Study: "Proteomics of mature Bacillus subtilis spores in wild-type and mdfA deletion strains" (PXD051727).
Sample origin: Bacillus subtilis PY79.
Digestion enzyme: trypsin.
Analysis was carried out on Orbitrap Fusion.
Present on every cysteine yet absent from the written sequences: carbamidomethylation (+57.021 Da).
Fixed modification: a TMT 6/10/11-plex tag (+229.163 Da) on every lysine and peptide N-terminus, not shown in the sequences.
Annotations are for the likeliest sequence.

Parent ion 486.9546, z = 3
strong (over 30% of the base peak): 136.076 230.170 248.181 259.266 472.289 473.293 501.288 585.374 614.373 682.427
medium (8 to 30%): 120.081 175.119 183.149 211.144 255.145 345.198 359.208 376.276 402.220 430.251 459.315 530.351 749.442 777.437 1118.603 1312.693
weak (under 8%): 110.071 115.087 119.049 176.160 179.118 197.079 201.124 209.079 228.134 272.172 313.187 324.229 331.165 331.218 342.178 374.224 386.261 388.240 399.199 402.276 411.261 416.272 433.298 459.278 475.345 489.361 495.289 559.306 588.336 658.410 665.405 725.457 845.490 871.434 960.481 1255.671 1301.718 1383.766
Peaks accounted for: 175.119 y1 +R, 272.172 y2 +P, 359.208 y3 +S, 472.289 y4 +I, 585.374 y5 +L, 682.427 y6 +P, 845.490 y7 +Y, 345.198 b1 +D, 402.220 b2 +G, 501.288 b3 +V, 614.373 b4 +L, 777.437 b5 +Y, 255.145 y2-NH3, 342.178 y3-NH3, 228.134 y4-NH3²⁺, 665.405 y6-NH3, 374.224 a2, 473.293 a3, 749.442 a5, 183.149 internal PL-CO, 201.124 internal IS, 211.144 internal PL, 324.229 internal PLI, 411.261 internal PLIS, 136.076 Imm-Y, 230.170 whole tag
Possible sequences:
1. DGVLYPLISPR | very strong, 99%
Molecular formula: C65[13C]4H112N15[15N]O18
Matched intensity: 68%
Bonds covered: 10 of 10
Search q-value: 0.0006
Protein match: Cyclic di-AMP synthase CdaS (cdaS, O31854)
Location: 196-206
Measured neutral mass: 1457.842 Da
Order not fixed by the main ion series: none